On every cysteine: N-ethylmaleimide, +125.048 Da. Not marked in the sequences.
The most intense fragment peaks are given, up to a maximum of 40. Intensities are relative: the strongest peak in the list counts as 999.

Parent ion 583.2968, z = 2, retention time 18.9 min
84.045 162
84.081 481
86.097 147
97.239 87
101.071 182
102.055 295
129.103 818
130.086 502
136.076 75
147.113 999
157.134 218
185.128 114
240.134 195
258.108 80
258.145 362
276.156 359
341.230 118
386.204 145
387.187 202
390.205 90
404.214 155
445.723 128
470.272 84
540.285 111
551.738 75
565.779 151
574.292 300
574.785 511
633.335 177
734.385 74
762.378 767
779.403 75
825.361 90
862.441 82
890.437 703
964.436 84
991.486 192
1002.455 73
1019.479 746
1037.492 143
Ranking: {"ALREYEQEK": "99%"}
PTMs: none; Mass error: +1.3 ppm; Bonds covered: 7 of 8; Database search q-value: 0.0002; Stretches of unproven order: A1-L2
Marked peaks: 147.11 y1, 129.10 y1-H2O, 762.38 b6, 1019.48 b8, 890.44 b7, 574.79 p-NH3++, 130.09 y1-NH3, 84.08 immonium K-NH3, 258.15 y2-H2O, 276.16 y2, 574.29 p-H2O++, 102.06 immonium E, 157.13 a2, 387.19 y3-NH3, 991.49 a8, 101.07 immonium Q, 633.34 b5, 84.05 immonium E-H2O, 404.21 y3, 86.10 immonium L/I, 386.20 y3-H2O, 445.72 b7++, 341.23 b3, 185.13 b2, 825.36 y6, 964.44 y7-NH3, 470.27 b4, 862.44 a7, 258.11 EQ internal, 136.08 immonium Y, 734.39 a6, 1002.46 b8-NH3

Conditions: Sample species: Drosophila melanogaster. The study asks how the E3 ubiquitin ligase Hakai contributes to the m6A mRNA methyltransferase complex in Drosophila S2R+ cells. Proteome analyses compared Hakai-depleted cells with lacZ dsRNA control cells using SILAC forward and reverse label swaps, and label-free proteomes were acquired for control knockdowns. Sample conditions: strain: S2R+; material: cells; silac mix: Hakai knockdown (heavy) vs lacZ control knockdown (light), forward. Enzyme used for proteolysis: trypsin. MS/MS on Q Exactive Plus, fragmentation by HCD.